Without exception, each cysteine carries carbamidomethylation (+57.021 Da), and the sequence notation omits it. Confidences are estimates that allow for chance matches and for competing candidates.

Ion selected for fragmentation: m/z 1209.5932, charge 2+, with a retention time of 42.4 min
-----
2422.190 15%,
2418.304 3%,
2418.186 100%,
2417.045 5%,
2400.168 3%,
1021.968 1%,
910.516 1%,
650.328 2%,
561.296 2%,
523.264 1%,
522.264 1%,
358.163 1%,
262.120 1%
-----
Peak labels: 561.296 [y5], 910.516 [y8], 262.120 [b3], 522.264 [b5], 650.328 [b6], 2418.186 [precursor]
Rank 1: GFGFIQPDNGGGDVFVHISAVER 60%
Precursor neutral mass: 2417.172 Da

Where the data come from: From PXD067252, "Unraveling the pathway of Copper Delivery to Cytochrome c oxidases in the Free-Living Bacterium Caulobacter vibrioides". Species: Caulobacter vibrioides NA1000. Sample details: strain: NA1000; material: whole cells. Digestion protease: trypsin. Spectra from timsTOF Pro.